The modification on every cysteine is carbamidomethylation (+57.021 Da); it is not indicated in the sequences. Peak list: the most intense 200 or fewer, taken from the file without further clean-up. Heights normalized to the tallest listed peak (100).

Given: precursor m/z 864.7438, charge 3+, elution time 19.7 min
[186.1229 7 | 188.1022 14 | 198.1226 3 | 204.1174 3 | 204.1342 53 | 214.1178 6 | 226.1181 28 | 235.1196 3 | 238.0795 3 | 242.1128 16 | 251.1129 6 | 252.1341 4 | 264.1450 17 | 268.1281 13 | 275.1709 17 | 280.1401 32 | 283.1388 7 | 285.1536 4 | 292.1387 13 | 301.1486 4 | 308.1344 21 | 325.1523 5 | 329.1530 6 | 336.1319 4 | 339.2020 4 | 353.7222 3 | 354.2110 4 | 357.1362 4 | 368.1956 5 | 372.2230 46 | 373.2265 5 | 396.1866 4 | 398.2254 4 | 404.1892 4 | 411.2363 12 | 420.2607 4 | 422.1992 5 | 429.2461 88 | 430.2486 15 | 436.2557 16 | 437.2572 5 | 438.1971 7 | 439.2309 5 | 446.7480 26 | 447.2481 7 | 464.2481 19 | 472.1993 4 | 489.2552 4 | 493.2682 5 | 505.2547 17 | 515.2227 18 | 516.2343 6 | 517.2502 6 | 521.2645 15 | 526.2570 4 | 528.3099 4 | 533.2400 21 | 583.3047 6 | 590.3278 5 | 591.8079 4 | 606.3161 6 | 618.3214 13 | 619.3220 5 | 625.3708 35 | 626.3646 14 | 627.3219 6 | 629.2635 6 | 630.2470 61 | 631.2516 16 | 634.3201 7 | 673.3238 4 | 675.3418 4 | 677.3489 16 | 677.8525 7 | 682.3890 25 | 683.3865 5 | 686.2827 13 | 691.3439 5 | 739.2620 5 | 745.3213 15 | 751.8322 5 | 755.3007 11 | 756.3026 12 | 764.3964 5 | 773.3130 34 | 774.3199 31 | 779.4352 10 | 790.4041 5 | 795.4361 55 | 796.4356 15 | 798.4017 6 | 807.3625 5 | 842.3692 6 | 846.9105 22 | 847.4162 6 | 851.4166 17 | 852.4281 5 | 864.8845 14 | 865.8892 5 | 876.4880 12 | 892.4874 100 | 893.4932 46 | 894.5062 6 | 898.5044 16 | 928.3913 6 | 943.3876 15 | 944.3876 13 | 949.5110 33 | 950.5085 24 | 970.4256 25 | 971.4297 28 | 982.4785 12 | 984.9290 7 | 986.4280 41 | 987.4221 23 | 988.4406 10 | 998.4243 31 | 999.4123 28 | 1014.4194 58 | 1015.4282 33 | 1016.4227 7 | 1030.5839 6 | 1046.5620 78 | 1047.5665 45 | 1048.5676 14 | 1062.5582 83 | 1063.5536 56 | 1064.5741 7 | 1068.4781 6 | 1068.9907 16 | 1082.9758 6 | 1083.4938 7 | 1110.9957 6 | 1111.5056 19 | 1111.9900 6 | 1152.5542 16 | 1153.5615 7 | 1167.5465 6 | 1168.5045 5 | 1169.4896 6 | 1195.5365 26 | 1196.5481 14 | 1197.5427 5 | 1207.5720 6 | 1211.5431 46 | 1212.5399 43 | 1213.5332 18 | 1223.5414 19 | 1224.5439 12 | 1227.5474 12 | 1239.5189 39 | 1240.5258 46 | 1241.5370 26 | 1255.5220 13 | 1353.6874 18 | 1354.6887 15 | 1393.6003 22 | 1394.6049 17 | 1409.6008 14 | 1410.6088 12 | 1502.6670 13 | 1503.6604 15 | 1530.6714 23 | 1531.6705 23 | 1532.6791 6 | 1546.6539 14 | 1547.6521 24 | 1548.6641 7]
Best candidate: GDRGENGSP(ox)GAPGAP(ox)GHPGPP(ox)GPVGPAGK (toss-up) / GDRGENGSP(ox)GAPGAPGHP(ox)GPP(ox)GPVGPAGK (long shot)
The fragments leave the site open.
Precursor neutral mass: 2591.210 Da
Peak identities, assuming the first: y2-H2O at 186.1229, y2 at 204.1342, int(GAP) at 226.1181, int(HP) at 235.1196, int(P(ox)GA) at 242.1128, int(PGP) at 252.1341, int(GPP(ox)) at 268.1281, y3 at 275.1709, int(GAPG) at 283.1388, int(GHP) at 292.1387, int(P(ox)GH) at 308.1344, int(GPP(ox)G) at 325.1523, b3 at 329.1530, y4-H2O at 354.2110, y4 at 372.2230, y4 iso1 at 373.2265, int(P(ox)GAPG) at 396.1866, y9++ at 398.2254, y5 at 429.2461, y5 iso1 at 430.2486, y10++ at 446.7480, y10++ iso1 at 447.2481, int(PP(ox)GPV) at 464.2481, b10++ at 472.1993, b5 at 515.2227, y6 at 528.3099, y7 at 625.3708, b6 at 629.2635, y15++ at 677.3489, y15++ iso1 at 677.8525, y8 at 682.3890, y8 iso1 at 683.3865, b7 at 686.2827, a8 at 745.3213, b8-H2O at 755.3007, b8-NH3 at 756.3026, b8 at 773.3130, b8 iso1 at 774.3199, y9 at 795.4361, y9 iso1 at 796.4356, b19-NH3++ at 842.3692, y10 at 892.4874, y10 iso1 at 893.4932, b10 at 943.3876, b10 iso1 at 944.3876, y11 at 949.5110, y11 iso1 at 950.5085, y23++ at 982.4785, a11 at 986.4280, b11 at 1014.4194, b11 iso1 at 1015.4282, b11 iso2 at 1016.4227, y12 at 1046.5620, y12 iso1 at 1047.5665, y12 iso2 at 1048.5676, b25++ at 1110.9957, b13 at 1168.5045, a14 at 1211.5431, a14 iso1 at 1212.5399, a14 iso2 at 1213.5332, b28++ at 1223.5414, b14 at 1239.5189, b14 iso1 at 1240.5258, b14 iso2 at 1241.5370, y15 at 1353.6874, y15 iso1 at 1354.6887, b16 at 1409.6008, b16 iso1 at 1410.6088, b17 at 1546.6539, b17 iso1 at 1547.6521, b17 iso2 at 1548.6641

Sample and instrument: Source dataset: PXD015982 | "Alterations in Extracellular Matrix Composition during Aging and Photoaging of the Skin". Sample: Homo sapiens. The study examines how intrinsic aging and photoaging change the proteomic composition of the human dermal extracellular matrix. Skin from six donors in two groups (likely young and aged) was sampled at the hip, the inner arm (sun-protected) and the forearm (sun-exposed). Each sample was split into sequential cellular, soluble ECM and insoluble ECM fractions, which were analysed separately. Sample details: material: skin, forearm (sun-exposed); extract: insoluble ECM fraction (CNBr digest). Proteolysis was carried out with trypsin. Data acquired on LTQ Orbitrap Velos.